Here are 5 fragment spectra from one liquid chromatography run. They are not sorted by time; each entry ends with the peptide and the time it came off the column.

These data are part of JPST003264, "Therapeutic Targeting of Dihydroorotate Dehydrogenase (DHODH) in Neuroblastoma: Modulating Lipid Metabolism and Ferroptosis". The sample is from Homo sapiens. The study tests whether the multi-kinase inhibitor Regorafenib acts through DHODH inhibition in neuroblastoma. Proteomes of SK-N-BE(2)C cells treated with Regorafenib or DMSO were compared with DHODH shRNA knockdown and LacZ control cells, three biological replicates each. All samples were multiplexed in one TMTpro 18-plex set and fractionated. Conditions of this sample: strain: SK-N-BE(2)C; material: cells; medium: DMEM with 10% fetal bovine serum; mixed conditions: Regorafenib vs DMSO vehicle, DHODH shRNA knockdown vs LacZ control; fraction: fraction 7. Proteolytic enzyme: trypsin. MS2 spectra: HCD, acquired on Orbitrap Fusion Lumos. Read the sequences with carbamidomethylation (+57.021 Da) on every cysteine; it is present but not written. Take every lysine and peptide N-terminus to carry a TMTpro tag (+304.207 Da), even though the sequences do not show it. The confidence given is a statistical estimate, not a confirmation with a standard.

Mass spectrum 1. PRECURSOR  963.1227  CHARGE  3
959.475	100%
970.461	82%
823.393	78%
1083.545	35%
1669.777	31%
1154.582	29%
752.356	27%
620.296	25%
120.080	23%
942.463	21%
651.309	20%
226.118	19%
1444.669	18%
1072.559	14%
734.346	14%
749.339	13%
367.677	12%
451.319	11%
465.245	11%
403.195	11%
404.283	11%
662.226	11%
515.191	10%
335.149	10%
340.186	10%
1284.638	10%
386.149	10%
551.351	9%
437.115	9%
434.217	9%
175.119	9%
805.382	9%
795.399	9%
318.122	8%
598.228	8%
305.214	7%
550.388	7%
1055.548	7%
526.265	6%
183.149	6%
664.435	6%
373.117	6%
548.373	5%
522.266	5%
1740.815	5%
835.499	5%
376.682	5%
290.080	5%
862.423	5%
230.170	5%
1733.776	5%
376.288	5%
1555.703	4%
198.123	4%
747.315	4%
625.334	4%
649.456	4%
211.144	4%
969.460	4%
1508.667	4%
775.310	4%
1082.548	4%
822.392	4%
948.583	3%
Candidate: CGETAFIAPQCEM[Oxidation]IPIEWVCR
Chance of being right: 0.99
Explained peaks: [(175.119, "y1 +R"), (335.149, "y2 +C"), (434.217, "y3 +V"), (620.296, "y4 +W"), (749.339, "y5 +E"), (862.423, "y6 +I"), (959.475, "y7 +P"), (1072.559, "y8 +I"), (1508.667, "y11 +CEM[Oxidation]"), (1733.776, "y13 +PQ"), (465.245, "b1 +C"), (522.266, "b2 +G"), (651.309, "b3 +E"), (752.356, "b4 +T"), (823.393, "b5 +A"), (970.461, "b6 +F"), (1083.545, "b7 +I"), (1154.582, "b8 +A"), (318.122, "y2-NH3"), (1284.638, "y10-CH4SO"), (1444.669, "y11-CH4SO"), (1669.777, "y13-CH4SO"), (1740.815, "y14-CH4SO"), (734.346, "b4-H2O"), (805.382, "b5-H2O"), (795.399, "a5"), (942.463, "a6"), (1055.548, "a7"), (183.149, "int. IP-CO"), (198.123, "int. PQ-CO"), (211.144, "int. IP"), (226.118, "int. PQ"), (290.080, "int. CE"), (340.186, "int. PIE"), (386.149, "int. PQC"), (437.115, "int. CEM[Oxidation]"), (515.191, "int. PQCE"), (526.265, "int. PIEW"), (625.334, "int. PIEWV"), (662.226, "int. PQCEM[Oxidation]"), (775.310, "int. PQCEM[Oxidation]I"), (120.080, "imm F"), (305.214, "intact tag")]
Eluted at 62.9 min

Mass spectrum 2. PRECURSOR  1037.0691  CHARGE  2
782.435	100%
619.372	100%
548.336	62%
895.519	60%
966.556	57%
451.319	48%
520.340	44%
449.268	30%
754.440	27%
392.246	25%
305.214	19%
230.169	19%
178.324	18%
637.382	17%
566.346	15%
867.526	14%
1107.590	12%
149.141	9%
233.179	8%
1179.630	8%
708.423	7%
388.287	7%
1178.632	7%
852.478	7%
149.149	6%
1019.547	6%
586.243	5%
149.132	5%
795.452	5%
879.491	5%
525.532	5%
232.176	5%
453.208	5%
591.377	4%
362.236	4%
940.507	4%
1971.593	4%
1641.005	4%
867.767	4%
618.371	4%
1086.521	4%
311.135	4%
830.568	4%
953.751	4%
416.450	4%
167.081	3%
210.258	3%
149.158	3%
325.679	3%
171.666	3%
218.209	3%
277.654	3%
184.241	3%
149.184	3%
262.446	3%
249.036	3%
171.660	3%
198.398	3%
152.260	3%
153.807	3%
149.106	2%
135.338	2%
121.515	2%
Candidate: SGVAYIAAPSGSAADK
Chance of being right: 0.90
Explained peaks: [(451.319, "y1 +K"), (566.346, "y2 +D"), (637.382, "y3 +A"), (708.423, "y4 +A"), (795.452, "y5 +S"), (852.478, "y6 +G"), (1107.590, "y9 +APS"), (1178.632, "y10 +A"), (392.246, "b1 +S"), (449.268, "b2 +G"), (548.336, "b3 +V"), (619.372, "b4 +A"), (782.435, "b5 +Y"), (895.519, "b6 +I"), (966.556, "b7 +A"), (520.340, "a3"), (591.377, "a4"), (754.440, "a5"), (867.526, "a6"), (305.214, "intact tag"), (1179.630, "y10 M+1")]
Eluted at 47.9 min

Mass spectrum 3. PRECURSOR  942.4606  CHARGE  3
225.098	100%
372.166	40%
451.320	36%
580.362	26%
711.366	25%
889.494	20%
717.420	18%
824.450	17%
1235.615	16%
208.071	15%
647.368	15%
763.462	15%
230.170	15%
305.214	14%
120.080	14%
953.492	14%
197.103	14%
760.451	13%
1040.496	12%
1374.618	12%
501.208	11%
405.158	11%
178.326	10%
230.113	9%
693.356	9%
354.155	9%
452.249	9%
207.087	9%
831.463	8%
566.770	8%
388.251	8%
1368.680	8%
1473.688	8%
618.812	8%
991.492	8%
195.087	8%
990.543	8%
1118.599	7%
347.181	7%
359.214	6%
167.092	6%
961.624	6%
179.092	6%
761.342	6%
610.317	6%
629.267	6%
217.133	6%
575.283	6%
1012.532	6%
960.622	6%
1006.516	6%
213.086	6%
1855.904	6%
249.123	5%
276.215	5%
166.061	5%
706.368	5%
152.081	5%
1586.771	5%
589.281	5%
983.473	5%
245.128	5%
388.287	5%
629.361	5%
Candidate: M[Oxidation]TGTLETQFTCPFCNHEK
Chance of being right: 0.90
Explained peaks: [(451.320, "y1 +K"), (580.362, "y2 +E"), (717.420, "y3 +H"), (359.214, "y3++"), (831.463, "y4 +N"), (991.492, "y5 +C"), (1235.615, "y7 +PF"), (452.249, "b1 +M[Oxidation]"), (610.317, "b3 +TG"), (711.366, "b4 +T"), (824.450, "b5 +L"), (953.492, "b6 +E"), (647.368, "b4-CH4SO"), (693.356, "b4-H2O"), (760.451, "b5-CH4SO"), (889.494, "b6-CH4SO"), (990.543, "b7-CH4SO"), (1118.599, "b8-CH4SO"), (405.158, "int. CPF"), (120.080, "imm F"), (305.214, "intact tag")]
Eluted at 51.2 min

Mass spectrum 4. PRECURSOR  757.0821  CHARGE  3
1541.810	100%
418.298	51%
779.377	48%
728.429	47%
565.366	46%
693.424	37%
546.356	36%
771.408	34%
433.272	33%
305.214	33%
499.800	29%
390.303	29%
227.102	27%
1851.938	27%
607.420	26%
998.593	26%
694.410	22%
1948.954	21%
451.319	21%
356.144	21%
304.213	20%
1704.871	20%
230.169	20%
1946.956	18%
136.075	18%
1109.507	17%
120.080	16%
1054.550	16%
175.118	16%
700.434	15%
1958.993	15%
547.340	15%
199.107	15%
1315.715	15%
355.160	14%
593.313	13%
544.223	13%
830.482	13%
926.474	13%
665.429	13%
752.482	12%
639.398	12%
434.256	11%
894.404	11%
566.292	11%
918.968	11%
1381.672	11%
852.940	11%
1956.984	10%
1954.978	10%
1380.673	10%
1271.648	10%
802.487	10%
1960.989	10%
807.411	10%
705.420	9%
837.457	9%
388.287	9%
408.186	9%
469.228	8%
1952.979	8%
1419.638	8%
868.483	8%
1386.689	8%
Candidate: IFYPETTDIYDRK
Chance of being right: 0.99
Explained peaks: [(451.319, "y1 +K"), (607.420, "y2 +R"), (304.213, "y2++"), (998.593, "y5 +IYD"), (499.800, "y5++"), (1315.715, "y8 +TTD"), (1541.810, "y10 +PE"), (771.408, "y10++"), (1704.871, "y11 +Y"), (852.940, "y11++"), (1851.938, "y12 +F"), (926.474, "y12++"), (418.298, "b1 +I"), (565.366, "b2 +F"), (728.429, "b3 +Y"), (1271.648, "b8"), (705.420, "y3-NH3"), (868.483, "y4-NH3"), (434.256, "y4-H2O++"), (390.303, "a1"), (700.434, "a3"), (199.107, "int. PE-CO"), (227.102, "int. PE"), (544.223, "int. PETTD"), (120.080, "imm F"), (136.075, "imm Y"), (305.214, "intact tag")]
Eluted at 55.0 min

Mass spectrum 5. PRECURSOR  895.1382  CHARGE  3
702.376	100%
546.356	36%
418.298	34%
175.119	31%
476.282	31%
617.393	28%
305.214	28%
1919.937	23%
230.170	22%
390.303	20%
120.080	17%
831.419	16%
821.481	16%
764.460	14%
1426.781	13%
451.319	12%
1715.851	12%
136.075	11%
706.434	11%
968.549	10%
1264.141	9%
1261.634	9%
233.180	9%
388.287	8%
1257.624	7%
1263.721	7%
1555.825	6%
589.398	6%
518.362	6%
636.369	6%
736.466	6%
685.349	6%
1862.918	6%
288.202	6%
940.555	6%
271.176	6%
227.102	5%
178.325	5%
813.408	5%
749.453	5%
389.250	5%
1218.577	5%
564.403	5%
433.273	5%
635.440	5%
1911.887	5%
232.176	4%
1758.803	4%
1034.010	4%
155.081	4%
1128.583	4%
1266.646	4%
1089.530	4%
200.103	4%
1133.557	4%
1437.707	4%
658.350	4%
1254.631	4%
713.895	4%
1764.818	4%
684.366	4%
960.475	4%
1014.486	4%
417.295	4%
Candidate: LQAFGFCEYKEPESTLR
Chance of being right: 0.99
Explained peaks: [(175.119, "y1 +R"), (288.202, "y2 +L"), (389.250, "y3 +T"), (476.282, "y4 +S"), (702.376, "y6 +PE"), (831.419, "y7 +E"), (1263.721, "y8 +K"), (1426.781, "y9 +Y"), (713.895, "y9++"), (1555.825, "y10 +E"), (1715.851, "y11 +C"), (1862.918, "y12 +F"), (1919.937, "y13 +G"), (960.475, "y13++"), (1034.010, "y14++ +F"), (1133.557, "y16++ +QA"), (418.298, "b1 +L"), (546.356, "b2 +Q"), (617.393, "b3 +A"), (764.460, "b4 +F"), (821.481, "b5 +G"), (968.549, "b6 +F"), (1128.583, "b7 +C"), (1257.624, "b8 +E"), (271.176, "y2-NH3"), (684.366, "y6-H2O"), (685.349, "y6-NH3"), (813.408, "y7-H2O"), (390.303, "a1"), (518.362, "a2"), (589.398, "a3"), (736.466, "a4"), (940.555, "a6"), (200.103, "int. QA"), (227.102, "int. EP"), (120.080, "imm F"), (136.075, "imm Y"), (305.214, "intact tag")]
Eluted at 57.8 min